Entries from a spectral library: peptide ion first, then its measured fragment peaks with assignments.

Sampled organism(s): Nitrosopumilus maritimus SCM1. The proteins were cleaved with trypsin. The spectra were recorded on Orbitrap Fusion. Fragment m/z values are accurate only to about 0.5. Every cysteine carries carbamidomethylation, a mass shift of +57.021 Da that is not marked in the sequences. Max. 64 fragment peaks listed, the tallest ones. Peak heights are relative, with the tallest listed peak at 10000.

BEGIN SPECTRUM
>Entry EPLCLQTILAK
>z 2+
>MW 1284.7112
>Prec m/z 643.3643
120.1,2891
129.1,3125 <y1-H2O>
130.1,2188
131.1,2332
133.1,2156
147.2,4153 <y1>
175.2,1180
181.1,1644
183.2,2329
186.1,1547
187.2,2891
199.1,2087 <a2>
200.2,1351
201.2,2993 <y2-NH3>
209.2,2388 <b2-H2O>
215.2,1764
218.2,4854 <y2>
226.1,1449
229.1,1510
233.2,1289
246.2,2217
274.1,2063
294.2,1691
331.3,4956 <y3>
339.3,2491
343.3,1343
391.3,4163
392.3,1587
402.3,1298
437.3,1122
444.3,2159 <y4>
450.3,2544
454.3,2493
456.2,1232
473.9,1448 <y8 2+>
474.3,1165
482.3,2874 <b4-H2O>
504.3,2590
545.4,4441 <y5>
546.4,1279 <y5 isotope>
563.3,1210
578.9,1632 <y10 2+>
579.4,1196
595.3,1138 <b5-H2O>
634.4,2404 <precursor-H2O 2+>
656.5,2015 <y6-NH3>
673.5,7373 <y6>
674.5,2397 <y6 isotope>
786.6,10000 <y7>
787.6,3552 <y7 isotope>
792.4,1174
806.4,2544
807.5,1431
824.4,1680 <b7-H2O>
873.5,2155
919.5,1521
921.5,1931
946.6,6655 <y8>
947.6,3354 <y8 isotope>
978.5,1594
1059.7,2646 <y9>
1060.6,1720 <y9 isotope>
1072.7,1764
1073.7,1248
END SPECTRUM
Confidence: 0.99

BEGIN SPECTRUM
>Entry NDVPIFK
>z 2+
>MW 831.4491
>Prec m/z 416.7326
120.1,1057 <immonium F>
129.2,1768 <y1-H2O>
130.1,999
136.1,385
143.1,1005
147.1,1912 <y1>
157.2,1077
167.1,344
175.1,383
183.2,1483
184.1,933
185.1,2017
187.1,707
197.2,455
202.1,1338 <a2>
203.1,791
211.2,2472
212.1,477
213.1,723 <b2-NH3>
215.2,605
217.2,505
230.1,2559 <b2>
231.1,992
232.2,451
242.2,367
243.2,744
245.2,367
249.1,561
252.7,1012 <y4 2+>
253.2,500
260.2,1241
266.2,506
267.1,2449
268.1,394
270.1,595
276.2,756 <y2-H2O>
284.2,553
294.2,5508 <y2>
295.2,1814
312.2,730 <b3-NH3>
329.2,1383 <b3>
342.2,498
345.3,534
358.2,1205
359.3,345
371.3,742
376.3,328
378.7,597
379.2,418
389.3,506 <y3-H2O>
407.3,839 <y3>
457.3,347
502.3,1061
503.4,565
504.4,10000 <y4>
505.4,2781 <y4 isotope>
563.3,423
588.4,421
601.4,703
603.5,1349 <y5>
604.4,573 <y5 isotope>
616.4,493
718.4,685 <y6>
733.4,375
END SPECTRUM
Confidence: 0.99

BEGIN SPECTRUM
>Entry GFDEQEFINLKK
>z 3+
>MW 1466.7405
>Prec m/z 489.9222
129.1,3242 <y1-H2O>
130.2,1549
136.1,2072
147.1,2175 <y1>
157.2,800
173.2,1144
175.2,689
177.1,10000 <a2>
178.1,1460
185.2,1127
187.2,789 <b2-H2O>
189.1,698
199.2,1194
201.2,867
205.1,1613 <b2>
217.1,2284
228.2,797
233.2,836
240.2,707
242.2,670
244.2,1021
245.1,1935
251.2,605
258.1,1248
262.2,604
263.1,574
275.3,1542 <y2>
320.2,614 <b3>
339.3,576
357.3,703
369.2,770
373.2,817
388.3,883 <y3>
446.4,630 <y7 2+>
485.4,665
501.3,1257 <y8-H2O 2+>
501.8,2335
502.3,3962 <y4>
503.3,1070 <y4 isotope>
510.4,723 <y8 2+>
519.3,1246
565.9,792 <y9-H2O 2+>
566.3,1032
595.9,547
615.4,2429 <y5>
616.5,857 <y5 isotope>
623.9,579
627.4,939
628.5,588
632.4,2047 <y10 2+>
632.9,1864
633.4,1160
689.4,999
690.4,1212
691.4,671
762.5,2336 <y6>
763.5,1169 <y6 isotope>
846.5,1484
847.5,656
891.6,1833 <y7>
892.6,1099 <y7 isotope>
1002.6,571 <y8-NH3>
1019.7,828 <y8>
1020.7,581 <y8 isotope>
END SPECTRUM
Confidence: 0.99